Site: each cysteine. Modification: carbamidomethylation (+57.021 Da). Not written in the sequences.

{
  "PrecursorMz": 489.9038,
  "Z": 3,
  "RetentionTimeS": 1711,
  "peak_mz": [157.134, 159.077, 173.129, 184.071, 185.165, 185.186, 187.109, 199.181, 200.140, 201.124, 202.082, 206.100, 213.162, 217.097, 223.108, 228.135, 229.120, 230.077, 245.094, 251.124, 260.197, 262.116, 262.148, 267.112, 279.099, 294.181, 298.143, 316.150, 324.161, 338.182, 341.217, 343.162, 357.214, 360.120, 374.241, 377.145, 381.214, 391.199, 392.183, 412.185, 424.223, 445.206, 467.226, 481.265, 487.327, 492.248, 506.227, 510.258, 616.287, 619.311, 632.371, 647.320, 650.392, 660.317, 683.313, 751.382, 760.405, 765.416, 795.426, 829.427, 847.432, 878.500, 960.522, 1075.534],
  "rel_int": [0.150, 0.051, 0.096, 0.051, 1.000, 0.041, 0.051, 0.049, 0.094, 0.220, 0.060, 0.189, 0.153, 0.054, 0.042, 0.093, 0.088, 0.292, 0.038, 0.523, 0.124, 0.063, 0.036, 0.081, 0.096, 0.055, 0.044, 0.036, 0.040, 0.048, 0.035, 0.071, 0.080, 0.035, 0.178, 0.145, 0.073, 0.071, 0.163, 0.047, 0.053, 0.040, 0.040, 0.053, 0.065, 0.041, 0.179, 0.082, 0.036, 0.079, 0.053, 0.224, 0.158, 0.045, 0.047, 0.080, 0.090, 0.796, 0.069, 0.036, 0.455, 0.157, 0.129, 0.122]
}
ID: MFNDISIHESFK, secure, 99%
PTMs: none; Calculated mass: 1466.6864 Da; Share of listed intensity explained: 29%; Cleavages seen: 8 of 11; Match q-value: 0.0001; Observed mass: 1466.690 Da; Stretches of unproven order: M1-N3, F11-K12
Peaks accounted for:
a2: 251.124
y2: 294.181
internal DIS-H2O: 298.143
internal DIS: 316.150
y5^2: 324.161
internal SIH: 338.182
internal NDI: 343.162
internal FND: 377.145
y3: 381.214
y7^2: 424.223
internal SIHE: 467.226
y4-H2O: 492.248
y4: 510.258
y5: 647.320
y11-NH3^2: 660.317
y6: 760.405
y7-H2O: 829.427
y7: 847.432
y8: 960.522
y9: 1075.534

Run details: Biotin labelling (50 µM); streptavidin bead enrichment; SP3 tryptic digestion; nanoLC on HSS-T3 C18 with a 40-min gradient; Orbitrap Exploris 480 positive-mode DDA Top10; label-free quantification in MaxQuant; three technical replicates. Conditions of this sample: organism: Plasmodium falciparum; strain: NF54; extract: streptavidin pull-down of biotinylated proteins; method: nanoLC-MS/MS Orbitrap Exploris 480 DDA positive mode. Digestion of the proteins employed trypsin. Fragmented using HCD.